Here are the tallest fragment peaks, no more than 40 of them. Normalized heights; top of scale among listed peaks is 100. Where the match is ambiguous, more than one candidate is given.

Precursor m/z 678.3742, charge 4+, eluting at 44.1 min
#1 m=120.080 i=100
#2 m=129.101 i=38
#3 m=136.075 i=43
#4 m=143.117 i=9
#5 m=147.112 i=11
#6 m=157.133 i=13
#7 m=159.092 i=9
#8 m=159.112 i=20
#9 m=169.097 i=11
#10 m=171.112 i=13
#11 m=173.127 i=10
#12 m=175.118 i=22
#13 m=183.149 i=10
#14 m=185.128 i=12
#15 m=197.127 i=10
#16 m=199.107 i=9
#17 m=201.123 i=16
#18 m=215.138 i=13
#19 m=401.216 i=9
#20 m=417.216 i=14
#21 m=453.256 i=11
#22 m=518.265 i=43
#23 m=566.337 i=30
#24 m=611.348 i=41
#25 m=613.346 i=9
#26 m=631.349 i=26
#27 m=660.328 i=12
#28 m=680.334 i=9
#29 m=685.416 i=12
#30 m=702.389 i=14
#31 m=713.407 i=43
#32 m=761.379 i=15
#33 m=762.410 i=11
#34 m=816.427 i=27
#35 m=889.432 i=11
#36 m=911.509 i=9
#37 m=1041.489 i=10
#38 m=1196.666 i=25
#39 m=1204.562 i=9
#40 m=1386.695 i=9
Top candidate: RPAQLFPTFEAQKPALVNALTNQR (0.99)
PTMs: none
Calculated mass: 2709.4715 Da
Precursor mass error: -1.4 ppm
Share of listed intensity explained: 61%
Cleavages seen: 12 of 23
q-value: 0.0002
Identified fragments:
#1 m=120.080 i=100 = immonium F
#2 m=129.101 i=38 = unassigned
#3 m=136.075 i=43 = unassigned
#4 m=143.117 i=9 = unassigned
#5 m=147.112 i=11 = unassigned
#6 m=157.133 i=13 = int. AL-CO
#7 m=159.092 i=9 = unassigned
#8 m=159.112 i=20 = unassigned
#9 m=169.097 i=11 = int. PA
#10 m=171.112 i=13 = int. PT-CO
#11 m=173.127 i=10 = unassigned
#12 m=175.118 i=22 = y1
#13 m=183.149 i=10 = unassigned
#14 m=185.128 i=12 = int. AL
#15 m=197.127 i=10 = int. LT-H2O
#16 m=199.107 i=9 = int. PT
#17 m=201.123 i=16 = unassigned
#18 m=215.138 i=13 = int. LT
#19 m=401.216 i=9 = unassigned
#20 m=417.216 i=14 = y3
#21 m=453.256 i=11 = b4
#22 m=518.265 i=43 = y4
#23 m=566.337 i=30 = b5
#24 m=611.348 i=41 = unassigned
#25 m=613.346 i=9 = unassigned
#26 m=631.349 i=26 = y5
#27 m=660.328 i=12 = unassigned
#28 m=680.334 i=9 = unassigned
#29 m=685.416 i=12 = a6
#30 m=702.389 i=14 = y6
#31 m=713.407 i=43 = b6
#32 m=761.379 i=15 = unassigned
#33 m=762.410 i=11 = unassigned
#34 m=816.427 i=27 = y7
#35 m=889.432 i=11 = unassigned
#36 m=911.509 i=9 = b8
#37 m=1041.489 i=10 = unassigned
#38 m=1196.666 i=25 = y11
#39 m=1204.562 i=9 = unassigned
#40 m=1386.695 i=9 = b12

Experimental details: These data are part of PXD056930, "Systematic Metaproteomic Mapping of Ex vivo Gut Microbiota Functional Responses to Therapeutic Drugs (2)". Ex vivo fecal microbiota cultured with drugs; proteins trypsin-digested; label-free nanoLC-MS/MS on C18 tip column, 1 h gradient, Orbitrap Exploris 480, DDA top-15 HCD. The sample: organism: human gut metagenome; material: feces (ex vivo cultured gut microbiota). The proteins underwent trypsin digestion. MS/MS on Orbitrap Exploris 480, fragmentation by HCD.